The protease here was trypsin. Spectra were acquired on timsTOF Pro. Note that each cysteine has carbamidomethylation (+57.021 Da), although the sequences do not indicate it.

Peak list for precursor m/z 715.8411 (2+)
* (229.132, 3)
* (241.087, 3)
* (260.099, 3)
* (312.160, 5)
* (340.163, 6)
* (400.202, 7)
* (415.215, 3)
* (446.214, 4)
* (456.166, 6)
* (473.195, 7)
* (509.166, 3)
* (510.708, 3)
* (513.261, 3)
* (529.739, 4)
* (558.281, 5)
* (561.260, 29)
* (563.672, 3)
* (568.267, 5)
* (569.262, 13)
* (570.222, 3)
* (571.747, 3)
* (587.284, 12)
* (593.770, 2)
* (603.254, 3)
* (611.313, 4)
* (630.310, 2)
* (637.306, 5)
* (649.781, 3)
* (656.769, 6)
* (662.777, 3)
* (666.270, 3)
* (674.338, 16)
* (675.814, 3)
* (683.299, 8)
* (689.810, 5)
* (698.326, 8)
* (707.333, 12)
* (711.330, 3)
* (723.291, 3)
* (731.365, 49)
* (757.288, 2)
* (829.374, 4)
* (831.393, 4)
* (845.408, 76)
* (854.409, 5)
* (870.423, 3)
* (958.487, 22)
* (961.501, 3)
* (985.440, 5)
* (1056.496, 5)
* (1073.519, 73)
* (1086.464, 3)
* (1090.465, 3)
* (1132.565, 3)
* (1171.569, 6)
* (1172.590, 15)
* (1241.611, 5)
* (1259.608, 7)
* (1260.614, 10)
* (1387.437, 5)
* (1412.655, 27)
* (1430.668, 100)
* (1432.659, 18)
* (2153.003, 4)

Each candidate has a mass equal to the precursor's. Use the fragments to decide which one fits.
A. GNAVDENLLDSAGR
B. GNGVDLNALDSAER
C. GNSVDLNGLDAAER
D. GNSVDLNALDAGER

Select C (GNSVDLNGLDAAER). Matching the b and y ions to the spectrum gives 2 for A, 3 for B, 13 for C and 8 for D.

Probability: 0.99
Fragment assignments: b3-H2O = 241.087; b4-H2O = 340.163; internal SVDL = 415.215; b5-NH3 = 456.166; b5 = 473.195; y5 = 561.260; b6-H2O = 568.267; b6-NH3 = 569.262; y12 2+ = 630.310; y6 = 674.338; b7-NH3 = 683.299; p-NH3 2+ = 707.333; y7 = 731.365; y8 = 845.408; b9 = 870.423; y9 = 958.487; b10 = 985.440; b11 = 1056.496; y10 = 1073.519; y11 = 1172.590; y12-H2O = 1241.611; y12 = 1259.608; y12 isotope = 1260.614; p = 1430.668